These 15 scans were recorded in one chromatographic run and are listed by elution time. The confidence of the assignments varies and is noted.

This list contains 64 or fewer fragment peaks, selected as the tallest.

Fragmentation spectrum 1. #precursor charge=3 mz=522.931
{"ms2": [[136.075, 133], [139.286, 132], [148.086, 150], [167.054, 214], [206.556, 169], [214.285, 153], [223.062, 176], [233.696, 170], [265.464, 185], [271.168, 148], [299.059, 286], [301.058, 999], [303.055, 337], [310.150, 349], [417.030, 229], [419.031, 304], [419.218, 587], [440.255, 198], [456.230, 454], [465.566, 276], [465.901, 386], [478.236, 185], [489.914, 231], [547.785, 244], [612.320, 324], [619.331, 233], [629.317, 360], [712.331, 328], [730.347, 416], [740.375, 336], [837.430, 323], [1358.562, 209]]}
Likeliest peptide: TAHYGSLPQK(+27.99)SHGR (weak)
Annotated peaks:
y(4) 456.23
y(5) 612.32
y(6) 740.38
y(7) 837.43
y(7)^2+ 419.22
y(10)^2+ 547.79
y(11)^2+ 629.32
y(12)^3+ 465.57
b(3) 310.15
b(7) 730.35
b(9)^2+ 478.24
b(7)-H2O 712.33
immonium Y 136.08
y(12)^3+ isotope 465.90

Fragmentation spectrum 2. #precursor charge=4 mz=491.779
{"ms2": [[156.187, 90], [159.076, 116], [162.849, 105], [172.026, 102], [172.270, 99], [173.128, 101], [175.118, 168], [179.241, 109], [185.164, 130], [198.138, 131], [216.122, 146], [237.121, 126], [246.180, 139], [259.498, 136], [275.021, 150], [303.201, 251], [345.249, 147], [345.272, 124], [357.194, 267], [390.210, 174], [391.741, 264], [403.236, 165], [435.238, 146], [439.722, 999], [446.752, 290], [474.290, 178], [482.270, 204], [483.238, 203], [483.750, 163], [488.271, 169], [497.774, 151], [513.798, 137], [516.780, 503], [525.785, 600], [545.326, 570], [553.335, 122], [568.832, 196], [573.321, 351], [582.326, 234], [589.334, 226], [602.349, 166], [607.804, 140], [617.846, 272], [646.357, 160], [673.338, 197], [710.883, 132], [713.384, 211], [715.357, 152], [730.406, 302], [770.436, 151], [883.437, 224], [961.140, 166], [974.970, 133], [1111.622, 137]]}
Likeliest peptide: KGNTALH(+57.02)IASLAGQAEVVK (very weak) / (+57.02)-KGNTALHIASLAGQAEVVK (very weak) / K(+57.02)GNTALHIASLAGQAEVVK (very weak)
The site of the modification is ambiguous.
Annotated peaks for the leading candidate:
y(2) 246.18
y(3) 345.25
y(3)^2+ 173.13
y(4) 474.29
y(5) 545.33
y(7) 730.41
b(7)^2+ 390.21
b(8)^2+ 446.75
b(9)^2+ 482.27
b(10)^2+ 525.79
b(11)^2+ 582.33
b(12)^2+ 617.85
b(13)^2+ 646.36
y(7)-NH3 713.38
y(7)-NH3^2+ 357.19
b(10)-H2O^2+ 516.78
b(11)-H2O^2+ 573.32
int. AS 159.08

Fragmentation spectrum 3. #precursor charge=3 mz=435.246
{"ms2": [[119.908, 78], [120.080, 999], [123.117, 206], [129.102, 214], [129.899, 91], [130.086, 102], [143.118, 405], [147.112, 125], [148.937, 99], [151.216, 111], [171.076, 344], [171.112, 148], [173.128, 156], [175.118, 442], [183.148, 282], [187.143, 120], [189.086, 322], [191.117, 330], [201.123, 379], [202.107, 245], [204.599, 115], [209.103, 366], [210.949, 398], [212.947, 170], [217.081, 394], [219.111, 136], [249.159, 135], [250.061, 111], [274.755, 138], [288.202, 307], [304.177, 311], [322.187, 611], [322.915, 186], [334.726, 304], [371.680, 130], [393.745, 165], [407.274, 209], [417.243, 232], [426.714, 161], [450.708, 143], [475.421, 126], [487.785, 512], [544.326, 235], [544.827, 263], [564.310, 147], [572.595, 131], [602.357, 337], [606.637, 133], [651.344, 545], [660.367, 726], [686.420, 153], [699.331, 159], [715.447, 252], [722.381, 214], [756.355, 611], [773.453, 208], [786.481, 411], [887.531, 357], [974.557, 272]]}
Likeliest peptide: TDISTALK(+57.02)EIR (moderate)
Annotated peaks:
y(1) 175.12
y(2) 288.20
y(3) 417.24
y(4) 602.36
y(5) 715.45
y(6) 786.48
y(6)^2+ 393.75
y(7) 887.53
y(8) 974.56
y(8)^2+ 487.79
y(9)^2+ 544.33
b(2) 217.08
a(2) 189.09
y(9)^2+ isotope 544.83

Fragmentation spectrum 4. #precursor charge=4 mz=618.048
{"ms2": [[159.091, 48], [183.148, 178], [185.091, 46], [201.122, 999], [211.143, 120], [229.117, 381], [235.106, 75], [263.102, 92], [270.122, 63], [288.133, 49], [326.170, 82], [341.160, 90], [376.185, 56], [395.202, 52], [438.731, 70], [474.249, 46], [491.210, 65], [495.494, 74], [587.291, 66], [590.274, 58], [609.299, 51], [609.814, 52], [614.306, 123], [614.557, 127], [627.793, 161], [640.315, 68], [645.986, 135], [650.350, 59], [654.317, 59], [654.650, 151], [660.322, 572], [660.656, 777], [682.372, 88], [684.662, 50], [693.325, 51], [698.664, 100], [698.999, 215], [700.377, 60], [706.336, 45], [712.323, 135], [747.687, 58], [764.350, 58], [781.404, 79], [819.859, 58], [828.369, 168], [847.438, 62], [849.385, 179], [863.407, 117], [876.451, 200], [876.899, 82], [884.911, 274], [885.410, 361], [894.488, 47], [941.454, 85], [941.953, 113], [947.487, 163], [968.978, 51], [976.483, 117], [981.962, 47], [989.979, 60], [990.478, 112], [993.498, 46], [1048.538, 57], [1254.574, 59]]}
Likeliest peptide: DLFDPIIEDR(+0.98)HGGYKPSDEHK (weak)
Annotated peaks:
y(6) 712.32
y(11) 1254.57
y(11)^2+ 627.79
y(12)^2+ 706.34
y(14)^2+ 828.37
y(15)^2+ 884.91
y(15)^3+ 590.27
y(16)^2+ 941.45
y(17)^2+ 989.98
y(17)^3+ 660.32
y(18)^3+ 698.66
y(19)^3+ 747.69
b(2) 229.12
b(3) 376.19
b(4) 491.21
y(3)-H2O 395.20
y(14)-NH3^2+ 819.86
a(2) 201.12
int. PI-CO 183.15
int. PS 185.09
int. PI 211.14
int. FD-CO 235.11
int. FD 263.10
int. DPI 326.17
y(17)^3+ isotope 660.66
y(18)^3+ isotope 699.00
y(15)^2+ isotope 885.41
y(16)^2+ isotope 941.95
y(17)^2+ isotope 990.48

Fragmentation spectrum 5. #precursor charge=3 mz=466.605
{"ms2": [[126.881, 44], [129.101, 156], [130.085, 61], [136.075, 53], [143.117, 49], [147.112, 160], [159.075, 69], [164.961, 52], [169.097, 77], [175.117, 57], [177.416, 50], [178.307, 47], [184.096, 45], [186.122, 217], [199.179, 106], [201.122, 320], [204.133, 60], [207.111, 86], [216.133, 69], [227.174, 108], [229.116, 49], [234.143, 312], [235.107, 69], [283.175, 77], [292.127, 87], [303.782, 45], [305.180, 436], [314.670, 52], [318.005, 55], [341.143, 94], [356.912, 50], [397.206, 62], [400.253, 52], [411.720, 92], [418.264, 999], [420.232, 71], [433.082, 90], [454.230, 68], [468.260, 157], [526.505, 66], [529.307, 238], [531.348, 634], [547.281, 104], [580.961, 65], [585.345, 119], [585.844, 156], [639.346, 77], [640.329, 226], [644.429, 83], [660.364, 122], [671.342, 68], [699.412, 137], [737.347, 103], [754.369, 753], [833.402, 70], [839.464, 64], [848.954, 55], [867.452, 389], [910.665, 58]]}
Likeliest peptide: DLK(+57.02)PENLLLASK (weak) / DLKPE(+57.02)NLLLASK (very weak) / (+57.02)-DLKPENLLLASK (very weak)
The site of the modification is ambiguous.
Annotated peaks for the leading candidate:
y(1) 147.11
y(2) 234.14
y(3) 305.18
y(4) 418.26
y(5) 531.35
y(6) 644.43
y(10)^2+ 585.35
b(2) 229.12
b(5) 640.33
b(6) 754.37
b(7) 867.45
y(1)-H2O 129.10
y(1)-NH3 130.09
y(2)-H2O 216.13
y(4)-H2O 400.25
b(3)-NH3 397.21
b(6)-NH3 737.35
a(2) 201.12
int. AS 159.08
int. LL-CO 199.18
int. LL 227.17
int. K(+57.02)P 283.18
int. PEN 341.14
int. PENL 454.23
y(10)^2+ isotope 585.84

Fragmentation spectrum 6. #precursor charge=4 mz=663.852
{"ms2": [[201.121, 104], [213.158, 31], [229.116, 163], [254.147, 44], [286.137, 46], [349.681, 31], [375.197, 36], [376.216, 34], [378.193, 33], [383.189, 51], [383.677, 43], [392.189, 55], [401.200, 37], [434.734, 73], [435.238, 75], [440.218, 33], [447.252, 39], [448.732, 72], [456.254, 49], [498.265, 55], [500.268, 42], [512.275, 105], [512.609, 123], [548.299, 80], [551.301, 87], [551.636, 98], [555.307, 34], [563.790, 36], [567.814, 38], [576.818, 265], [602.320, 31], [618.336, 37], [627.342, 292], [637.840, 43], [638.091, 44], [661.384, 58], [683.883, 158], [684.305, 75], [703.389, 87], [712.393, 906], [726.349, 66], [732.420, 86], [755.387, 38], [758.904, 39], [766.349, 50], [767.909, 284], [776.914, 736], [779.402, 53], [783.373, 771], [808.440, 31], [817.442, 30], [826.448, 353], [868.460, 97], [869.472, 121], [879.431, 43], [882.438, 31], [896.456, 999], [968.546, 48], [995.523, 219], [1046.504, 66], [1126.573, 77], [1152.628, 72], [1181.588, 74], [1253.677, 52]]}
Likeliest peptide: not identified

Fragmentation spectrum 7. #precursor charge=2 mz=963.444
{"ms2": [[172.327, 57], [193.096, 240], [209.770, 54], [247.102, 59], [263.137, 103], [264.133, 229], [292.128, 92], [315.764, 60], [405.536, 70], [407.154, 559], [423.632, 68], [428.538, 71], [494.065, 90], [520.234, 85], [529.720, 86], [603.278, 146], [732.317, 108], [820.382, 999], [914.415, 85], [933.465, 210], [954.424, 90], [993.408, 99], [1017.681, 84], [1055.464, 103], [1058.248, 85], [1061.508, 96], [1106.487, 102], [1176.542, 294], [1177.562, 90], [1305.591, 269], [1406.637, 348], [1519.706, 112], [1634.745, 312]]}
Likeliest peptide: (+57.02)-YADLTEDQLPSC(+57.02)ESLK (very weak)
Annotated peaks:
y(7) 820.38
y(8) 933.47
y(10) 1176.54
y(11) 1305.59
y(12) 1406.64
y(13) 1519.71
y(14) 1634.75
b(2) 292.13
b(3) 407.15
b(4) 520.23
b(8) 993.41
b(9) 1106.49
b(5)-H2O 603.28
b(6)-H2O 732.32
a(1) 193.10
a(2) 264.13
parent-H2O^2+ 954.42

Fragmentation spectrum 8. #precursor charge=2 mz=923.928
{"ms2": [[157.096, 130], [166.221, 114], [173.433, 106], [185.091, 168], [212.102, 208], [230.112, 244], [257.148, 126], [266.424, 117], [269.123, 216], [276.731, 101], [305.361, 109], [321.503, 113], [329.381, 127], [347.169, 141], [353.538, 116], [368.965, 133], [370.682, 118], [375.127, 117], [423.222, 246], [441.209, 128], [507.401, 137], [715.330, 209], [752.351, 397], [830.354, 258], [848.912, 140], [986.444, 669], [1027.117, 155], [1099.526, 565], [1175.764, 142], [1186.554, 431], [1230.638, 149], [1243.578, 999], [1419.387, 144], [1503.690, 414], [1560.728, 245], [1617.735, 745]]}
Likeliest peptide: unknown

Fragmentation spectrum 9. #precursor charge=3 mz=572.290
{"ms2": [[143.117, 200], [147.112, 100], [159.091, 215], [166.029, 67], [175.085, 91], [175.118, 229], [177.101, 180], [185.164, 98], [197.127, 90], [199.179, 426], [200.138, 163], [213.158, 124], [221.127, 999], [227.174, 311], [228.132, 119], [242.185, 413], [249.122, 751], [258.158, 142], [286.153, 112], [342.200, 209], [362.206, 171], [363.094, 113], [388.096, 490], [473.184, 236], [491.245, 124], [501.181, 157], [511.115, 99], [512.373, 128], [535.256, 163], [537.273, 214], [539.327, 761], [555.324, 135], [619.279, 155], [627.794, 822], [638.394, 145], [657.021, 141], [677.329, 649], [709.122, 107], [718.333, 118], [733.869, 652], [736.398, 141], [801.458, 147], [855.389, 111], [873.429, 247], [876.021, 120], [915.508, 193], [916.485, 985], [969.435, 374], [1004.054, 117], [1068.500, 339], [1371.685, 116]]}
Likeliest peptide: TFLVWVNEEDH(+57.02)LR (weak) / TFLVWVNEED(+57.02)HLR (very weak) / TFLVWVNE(+57.02)EDHLR (very weak) / TFLVWVNEE(+57.02)DHLR (very weak)
The site of the modification is ambiguous.
Annotated peaks for the leading candidate:
y(1) 175.12
y(6) 855.39
y(7) 969.44
y(8) 1068.50
y(9)^2+ 627.79
y(10)^2+ 677.33
y(11)^2+ 733.87
b(2) 249.12
b(3) 362.21
y(9)-NH3^2+ 619.28
a(2) 221.13
int. LV-CO 185.16
int. LV 213.16
int. VW-CO 258.16
int. VW 286.15
immonium W 159.09

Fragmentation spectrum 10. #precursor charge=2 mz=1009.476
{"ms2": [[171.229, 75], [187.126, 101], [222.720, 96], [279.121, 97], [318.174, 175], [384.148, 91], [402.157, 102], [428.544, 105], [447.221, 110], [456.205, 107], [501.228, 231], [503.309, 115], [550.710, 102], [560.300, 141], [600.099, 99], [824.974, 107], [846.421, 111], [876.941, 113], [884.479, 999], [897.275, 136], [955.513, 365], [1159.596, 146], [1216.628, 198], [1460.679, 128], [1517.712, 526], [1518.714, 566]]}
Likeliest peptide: DATNVGDEGGFAPNILENK(+57.02) (weak) / DATNVGDEGGFAPNILE(+57.02)NK (very weak)
The site of the modification is ambiguous.
Annotated peaks for the leading candidate:
y(2) 318.17
y(3) 447.22
y(4) 560.30
y(7) 884.48
y(8) 955.51
y(10) 1159.60
y(11) 1216.63
y(13) 1460.68
y(14) 1517.71
b(4) 402.16
b(5) 501.23
b(4)-H2O 384.15
y(14) isotope 1518.71

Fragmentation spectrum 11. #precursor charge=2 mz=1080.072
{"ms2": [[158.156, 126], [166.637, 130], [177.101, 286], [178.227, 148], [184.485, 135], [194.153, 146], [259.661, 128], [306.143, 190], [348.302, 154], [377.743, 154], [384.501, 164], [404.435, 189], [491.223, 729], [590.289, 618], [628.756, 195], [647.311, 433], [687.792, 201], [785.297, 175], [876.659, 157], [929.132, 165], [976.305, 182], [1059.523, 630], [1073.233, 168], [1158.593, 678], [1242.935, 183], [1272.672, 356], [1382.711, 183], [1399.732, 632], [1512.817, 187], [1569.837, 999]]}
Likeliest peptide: (+57.02)-FTANVGIQIVGDDLTVTNPK (weak)
Annotated peaks:
y(10) 1059.52
y(11) 1158.59
y(13) 1399.73
y(14) 1512.82
y(15) 1569.84
b(2) 306.14
b(4) 491.22
b(5) 590.29
b(6) 647.31
y(13)-NH3 1382.71
a(1) 177.10

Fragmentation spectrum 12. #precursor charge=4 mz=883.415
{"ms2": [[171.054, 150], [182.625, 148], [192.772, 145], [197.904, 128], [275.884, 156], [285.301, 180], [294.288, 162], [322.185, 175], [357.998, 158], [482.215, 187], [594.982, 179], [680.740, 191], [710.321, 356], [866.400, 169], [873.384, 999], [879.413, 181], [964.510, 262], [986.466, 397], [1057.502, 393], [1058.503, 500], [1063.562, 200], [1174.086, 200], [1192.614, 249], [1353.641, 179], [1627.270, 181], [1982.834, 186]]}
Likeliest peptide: NATLSVHQLVENTDETYSIDNEALYDIC(+57.02)FR (strong)
Mods: carbamidomethylation on C28
Bonds covered: 9 of 29
Annotated peaks:
y(2) 322.19
y(3) 482.22
y(5) 710.32
y(6) 873.38
y(7) 986.47
y(8) 1057.50
b(9) 964.51
b(11) 1192.61
b(19)^2+ 1058.50

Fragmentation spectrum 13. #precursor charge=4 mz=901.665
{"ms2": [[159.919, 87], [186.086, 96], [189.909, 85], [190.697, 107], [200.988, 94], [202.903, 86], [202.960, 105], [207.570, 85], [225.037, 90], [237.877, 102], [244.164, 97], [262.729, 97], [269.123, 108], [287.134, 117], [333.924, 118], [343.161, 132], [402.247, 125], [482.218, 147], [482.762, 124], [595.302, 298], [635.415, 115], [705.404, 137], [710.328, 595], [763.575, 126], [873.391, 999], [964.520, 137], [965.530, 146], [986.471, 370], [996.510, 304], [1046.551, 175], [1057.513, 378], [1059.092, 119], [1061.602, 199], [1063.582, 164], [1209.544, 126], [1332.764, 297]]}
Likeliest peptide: NATLSVHQLVENTDETYC(+57.02)IDNEALYDIC(+57.02)FR (strong)
Mods: carbamidomethylation on C18 and carbamidomethylation on C28
Bonds covered: 11 of 29
Annotated peaks:
y(3) 482.22
y(4) 595.30
y(5) 710.33
y(6) 873.39
y(7) 986.47
y(8) 1057.51
b(2) 186.09
b(3) 287.13
b(9) 964.52
b(9)^2+ 482.76
b(10) 1063.58
b(21)^2+ 1209.54
b(3)-H2O 269.12
b(10)-NH3 1046.55
int. VEN 343.16
b(9) isotope 965.53

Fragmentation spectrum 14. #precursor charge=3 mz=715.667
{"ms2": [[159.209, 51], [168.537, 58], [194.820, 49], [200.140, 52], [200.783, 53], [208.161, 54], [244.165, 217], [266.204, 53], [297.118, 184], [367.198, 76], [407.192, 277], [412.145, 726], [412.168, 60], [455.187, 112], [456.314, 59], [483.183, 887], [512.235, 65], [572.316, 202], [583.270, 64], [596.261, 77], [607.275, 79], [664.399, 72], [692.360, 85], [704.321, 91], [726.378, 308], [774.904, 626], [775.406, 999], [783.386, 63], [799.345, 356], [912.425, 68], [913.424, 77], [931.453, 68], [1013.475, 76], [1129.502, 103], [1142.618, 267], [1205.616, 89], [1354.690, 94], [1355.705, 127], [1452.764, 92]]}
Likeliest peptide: AAFDDAIAELDTLSEE(+57.02)SYK (very weak) / AAFDDAIAELDTLSEESYK(+57.02) (very weak)
The site of the modification is ambiguous.
Annotated peaks for the leading candidate:
y(4) 583.27
y(6) 799.35
y(7) 912.43
y(8) 1013.48
b(7) 704.32
y(7) isotope 913.42

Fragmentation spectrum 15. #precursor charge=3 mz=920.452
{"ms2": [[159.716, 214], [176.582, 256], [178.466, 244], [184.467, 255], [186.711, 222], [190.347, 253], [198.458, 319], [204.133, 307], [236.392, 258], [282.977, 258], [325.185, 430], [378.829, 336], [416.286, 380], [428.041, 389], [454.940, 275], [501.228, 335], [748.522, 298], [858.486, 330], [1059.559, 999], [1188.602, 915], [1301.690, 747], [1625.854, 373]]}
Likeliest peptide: unknown

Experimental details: Sample from Homo sapiens. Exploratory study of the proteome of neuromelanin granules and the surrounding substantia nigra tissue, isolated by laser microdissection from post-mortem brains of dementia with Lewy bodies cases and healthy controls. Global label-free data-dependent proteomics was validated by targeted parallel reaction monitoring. Protease for the digest: trypsin. Instrument and fragmentation method: Orbitrap Fusion Lumos, HCD.